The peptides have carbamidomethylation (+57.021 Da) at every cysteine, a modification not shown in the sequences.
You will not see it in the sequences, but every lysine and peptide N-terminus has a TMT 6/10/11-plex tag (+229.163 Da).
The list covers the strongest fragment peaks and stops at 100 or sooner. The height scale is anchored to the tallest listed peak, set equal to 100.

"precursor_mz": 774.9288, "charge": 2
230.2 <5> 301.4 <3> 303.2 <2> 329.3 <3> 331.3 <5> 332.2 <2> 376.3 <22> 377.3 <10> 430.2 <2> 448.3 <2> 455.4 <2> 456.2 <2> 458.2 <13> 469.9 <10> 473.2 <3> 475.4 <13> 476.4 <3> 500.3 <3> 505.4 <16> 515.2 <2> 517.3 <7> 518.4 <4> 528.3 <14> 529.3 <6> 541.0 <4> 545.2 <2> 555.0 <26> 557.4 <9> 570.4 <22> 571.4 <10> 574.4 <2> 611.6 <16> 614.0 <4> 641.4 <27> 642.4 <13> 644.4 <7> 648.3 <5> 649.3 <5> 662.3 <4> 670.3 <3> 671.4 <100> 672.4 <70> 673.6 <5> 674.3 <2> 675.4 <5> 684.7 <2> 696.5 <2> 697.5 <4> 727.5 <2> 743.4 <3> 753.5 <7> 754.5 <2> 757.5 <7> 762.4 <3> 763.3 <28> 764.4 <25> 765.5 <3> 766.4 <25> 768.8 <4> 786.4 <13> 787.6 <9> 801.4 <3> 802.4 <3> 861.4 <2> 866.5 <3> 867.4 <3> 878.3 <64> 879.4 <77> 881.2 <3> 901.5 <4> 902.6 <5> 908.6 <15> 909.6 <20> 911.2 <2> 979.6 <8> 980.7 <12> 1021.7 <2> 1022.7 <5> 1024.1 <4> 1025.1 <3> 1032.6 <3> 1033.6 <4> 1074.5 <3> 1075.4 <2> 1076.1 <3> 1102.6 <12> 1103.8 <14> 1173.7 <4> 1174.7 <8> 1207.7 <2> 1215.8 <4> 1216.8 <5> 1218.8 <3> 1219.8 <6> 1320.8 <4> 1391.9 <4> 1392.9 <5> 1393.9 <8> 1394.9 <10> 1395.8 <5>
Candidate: TWMDDPVVK
Est. probability: 0.99
Modified residues: only the fixed ones; Elemental formula: C65[13C]8H115N13[15N]2O19S; Calculated monoisotopic mass: 1547.8423 Da; Explained intensity: 30%; Cleavages seen: 8 of 8; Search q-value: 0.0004; Source protein: Eukaryotic translation initiation factor 4G (PAPYR_1561, A0ABQ8URW8); Location: 1295-1303; Taxon: Paratrimastix pyriformis; Observed mass: 1547.843 Da; Residues whose order the peaks leave open: none
Ion assignments: 671.4 [y4], 878.3 [b5], 763.3 [b4], 376.3 [y1], 458.2 [y2-NH3], 786.4 [y5], 475.4 [y2], 557.4 [y3-NH3], 517.3 [b2], 331.3 [b1], 648.3 [b3], 901.5 [y6], 1074.5 [b7], 1032.6 [y7], 476.4 [y2 M+1], 1075.4 [b7 M+1], 303.2 [a1], 574.4 [y3]

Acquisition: The sample was taken from Paratrimastix pyriformis. Digestion was done with trypsin. Instrument used: Orbitrap Fusion. Fragmentation used: CID. Low-resolution MS/MS; allow 0.5 m/z on fragment masses.